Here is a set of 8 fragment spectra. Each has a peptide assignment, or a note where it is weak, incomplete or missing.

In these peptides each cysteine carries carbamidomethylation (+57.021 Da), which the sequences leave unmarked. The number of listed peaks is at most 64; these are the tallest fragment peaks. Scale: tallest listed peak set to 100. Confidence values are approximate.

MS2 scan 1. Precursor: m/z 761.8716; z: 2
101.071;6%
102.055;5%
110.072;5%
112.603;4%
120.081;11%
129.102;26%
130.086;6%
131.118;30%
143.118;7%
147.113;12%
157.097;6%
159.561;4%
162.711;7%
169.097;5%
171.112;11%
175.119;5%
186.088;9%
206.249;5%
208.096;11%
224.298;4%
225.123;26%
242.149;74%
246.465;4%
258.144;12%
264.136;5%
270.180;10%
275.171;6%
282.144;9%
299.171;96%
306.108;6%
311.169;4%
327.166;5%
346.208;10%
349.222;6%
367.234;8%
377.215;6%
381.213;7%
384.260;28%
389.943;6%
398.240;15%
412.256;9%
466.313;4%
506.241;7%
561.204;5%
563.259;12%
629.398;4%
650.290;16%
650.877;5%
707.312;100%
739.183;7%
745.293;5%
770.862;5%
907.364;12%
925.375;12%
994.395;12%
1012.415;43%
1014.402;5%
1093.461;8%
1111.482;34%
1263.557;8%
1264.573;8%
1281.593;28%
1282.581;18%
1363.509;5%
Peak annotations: -
Suggested sequence: no confident match

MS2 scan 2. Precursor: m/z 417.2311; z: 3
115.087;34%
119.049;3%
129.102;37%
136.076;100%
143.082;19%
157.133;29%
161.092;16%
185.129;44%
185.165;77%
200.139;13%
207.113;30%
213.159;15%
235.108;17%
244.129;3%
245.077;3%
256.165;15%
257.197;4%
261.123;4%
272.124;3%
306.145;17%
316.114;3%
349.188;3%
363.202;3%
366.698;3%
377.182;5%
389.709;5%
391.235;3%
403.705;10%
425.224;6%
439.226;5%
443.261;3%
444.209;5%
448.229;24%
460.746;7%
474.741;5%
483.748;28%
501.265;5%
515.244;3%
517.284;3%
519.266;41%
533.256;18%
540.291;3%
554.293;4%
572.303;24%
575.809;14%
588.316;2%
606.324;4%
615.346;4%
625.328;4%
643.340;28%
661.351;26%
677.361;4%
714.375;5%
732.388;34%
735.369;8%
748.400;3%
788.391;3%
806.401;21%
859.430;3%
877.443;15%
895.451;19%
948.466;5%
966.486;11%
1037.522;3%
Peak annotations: -
Suggested sequence: unidentified

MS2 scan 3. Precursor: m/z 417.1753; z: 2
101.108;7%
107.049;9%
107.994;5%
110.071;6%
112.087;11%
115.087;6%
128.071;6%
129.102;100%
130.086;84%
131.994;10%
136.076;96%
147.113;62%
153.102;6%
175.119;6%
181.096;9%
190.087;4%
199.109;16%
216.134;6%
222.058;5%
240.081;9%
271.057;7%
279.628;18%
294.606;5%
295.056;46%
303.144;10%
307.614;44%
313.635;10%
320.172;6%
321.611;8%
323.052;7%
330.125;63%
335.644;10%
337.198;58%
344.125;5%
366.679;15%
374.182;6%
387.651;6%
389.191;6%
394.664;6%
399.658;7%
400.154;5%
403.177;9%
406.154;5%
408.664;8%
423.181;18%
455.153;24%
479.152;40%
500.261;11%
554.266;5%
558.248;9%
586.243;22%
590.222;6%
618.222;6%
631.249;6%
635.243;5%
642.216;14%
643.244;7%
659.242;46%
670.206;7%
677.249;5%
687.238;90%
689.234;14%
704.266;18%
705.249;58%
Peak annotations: -
Suggested sequence: no peptide assigned

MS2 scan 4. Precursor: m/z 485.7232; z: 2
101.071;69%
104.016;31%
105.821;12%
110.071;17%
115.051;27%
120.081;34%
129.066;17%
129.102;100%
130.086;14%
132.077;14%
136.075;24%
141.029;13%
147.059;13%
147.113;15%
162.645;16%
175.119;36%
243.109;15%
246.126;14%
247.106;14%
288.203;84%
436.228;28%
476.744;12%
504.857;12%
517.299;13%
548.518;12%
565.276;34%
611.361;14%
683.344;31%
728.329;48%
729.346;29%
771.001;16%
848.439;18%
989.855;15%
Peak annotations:
ion	m/z
y1 +R	175.119
y3 +NF	436.228
y4 +E	565.276
y5 +Y	728.329
b2 +GG	115.051
b3 +Q	243.109
imm Q	101.071
imm F	120.081
imm Y	136.075
Suggested sequence: GGQYENFR
Confidence: 85%
From protein: Zinc finger CCCH domain-containing protein 18 (ZC3H18, Q86VM9) | Order not fixed by the main ion series: N6-F7

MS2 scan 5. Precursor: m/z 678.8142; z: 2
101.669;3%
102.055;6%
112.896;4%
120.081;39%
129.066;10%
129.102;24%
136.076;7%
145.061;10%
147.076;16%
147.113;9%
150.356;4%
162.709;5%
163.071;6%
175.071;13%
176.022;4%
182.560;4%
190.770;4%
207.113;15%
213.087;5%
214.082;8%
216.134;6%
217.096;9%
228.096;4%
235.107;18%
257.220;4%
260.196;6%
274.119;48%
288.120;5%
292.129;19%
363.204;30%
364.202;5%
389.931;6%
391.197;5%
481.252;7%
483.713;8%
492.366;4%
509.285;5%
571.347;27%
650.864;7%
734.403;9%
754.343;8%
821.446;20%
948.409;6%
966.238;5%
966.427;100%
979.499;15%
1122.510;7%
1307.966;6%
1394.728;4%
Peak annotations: -
Suggested sequence: none found

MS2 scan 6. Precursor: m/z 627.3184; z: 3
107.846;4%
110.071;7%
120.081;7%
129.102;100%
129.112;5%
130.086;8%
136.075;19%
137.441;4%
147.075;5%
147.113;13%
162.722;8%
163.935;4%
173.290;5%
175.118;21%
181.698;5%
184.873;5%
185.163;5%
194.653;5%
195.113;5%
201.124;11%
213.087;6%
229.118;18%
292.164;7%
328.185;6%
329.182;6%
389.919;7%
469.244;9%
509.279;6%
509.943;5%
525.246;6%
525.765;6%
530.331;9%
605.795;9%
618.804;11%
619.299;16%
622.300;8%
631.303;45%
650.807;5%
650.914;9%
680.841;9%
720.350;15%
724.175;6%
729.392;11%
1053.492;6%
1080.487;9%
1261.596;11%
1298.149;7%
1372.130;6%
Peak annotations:
ion	m/z
y1 +K	147.113
y6	619.299
y7 +T	720.350
y12	1261.596
y12(2+)	631.303
y13(2+) +V	680.841
b2 +YK	292.164
y1-H2O	129.102
y1-NH3	130.086
y12-H2O(2+)	622.300
int(DLV)	328.185
imm Y	136.075
Suggested sequence: YKDLVPDNSKTADNATK
Confidence: 90%
From protein: RNA transcription, translation and transport factor protein (RTRAF, Q9Y224) | Order not fixed by the main ion series: Y1-K2, D3-L4, P6-K10, A12-T16

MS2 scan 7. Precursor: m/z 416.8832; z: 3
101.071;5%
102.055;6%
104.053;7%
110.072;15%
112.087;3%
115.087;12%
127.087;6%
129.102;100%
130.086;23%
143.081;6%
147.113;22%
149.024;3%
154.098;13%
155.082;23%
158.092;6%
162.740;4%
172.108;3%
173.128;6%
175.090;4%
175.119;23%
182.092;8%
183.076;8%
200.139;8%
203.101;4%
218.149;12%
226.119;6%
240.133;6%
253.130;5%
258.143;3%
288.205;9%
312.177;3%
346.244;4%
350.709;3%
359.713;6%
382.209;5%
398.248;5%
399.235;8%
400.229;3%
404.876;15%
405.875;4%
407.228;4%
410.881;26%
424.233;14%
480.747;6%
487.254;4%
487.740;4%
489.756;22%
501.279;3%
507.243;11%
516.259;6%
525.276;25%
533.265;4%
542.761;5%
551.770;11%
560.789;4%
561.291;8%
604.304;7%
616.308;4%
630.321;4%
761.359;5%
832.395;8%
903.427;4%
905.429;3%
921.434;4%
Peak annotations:
ion	m/z
y1 +K	147.113
y2 +A	218.149
y3 +K	346.244
y6(2+) +RSE	359.713
y7(2+) +E	424.233
y8(2+) +M	489.756
y9(2+) +A	525.276
y10(2+) +A	560.789
b9(2+)	516.259
b10(2+) +A	551.770
y1-H2O	129.102
y1-NH3	130.086
y2-H2O	200.139
y6-H2O(2+)	350.709
y8-H2O(2+)	480.747
b2-H2O	182.092
b2-NH3	183.076
b3-H2O	253.130
b9-H2O(2+)	507.243
b10-H2O(2+)	542.761
a1	101.071
a2	172.108
p-H2O(3+)	410.881
int(RSEK)	501.279
imm E	102.055
imm M	104.053
imm R-NH3	112.087
Suggested sequence: QAAMERSEKAK
Confidence: 99%
From protein: Probable rRNA-processing protein EBP2 (EBNA1BP2, Q99848) | Order not fixed by the main ion series: R6-E8

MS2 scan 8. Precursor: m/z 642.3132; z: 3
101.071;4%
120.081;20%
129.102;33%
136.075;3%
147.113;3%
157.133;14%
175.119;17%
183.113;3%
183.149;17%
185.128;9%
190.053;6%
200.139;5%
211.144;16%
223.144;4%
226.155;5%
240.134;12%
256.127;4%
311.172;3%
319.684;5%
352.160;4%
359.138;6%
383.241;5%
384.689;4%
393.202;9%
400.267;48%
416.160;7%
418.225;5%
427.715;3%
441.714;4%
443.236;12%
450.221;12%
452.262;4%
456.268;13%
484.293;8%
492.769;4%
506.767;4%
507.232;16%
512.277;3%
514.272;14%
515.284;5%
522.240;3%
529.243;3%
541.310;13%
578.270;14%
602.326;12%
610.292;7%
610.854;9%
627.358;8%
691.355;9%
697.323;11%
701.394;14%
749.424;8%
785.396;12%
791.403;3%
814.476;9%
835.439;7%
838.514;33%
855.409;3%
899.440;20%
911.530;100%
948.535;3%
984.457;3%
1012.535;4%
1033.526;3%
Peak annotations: -
Suggested sequence: unidentified

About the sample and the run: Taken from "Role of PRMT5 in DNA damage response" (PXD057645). The biological material was derived from Homo sapiens. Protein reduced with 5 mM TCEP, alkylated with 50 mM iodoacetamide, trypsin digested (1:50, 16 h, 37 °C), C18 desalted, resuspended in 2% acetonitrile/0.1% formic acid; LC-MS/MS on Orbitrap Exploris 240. Digestion of the proteins employed trypsin. Acquisition details: instrument Orbitrap Exploris 240, fragmentation HCD.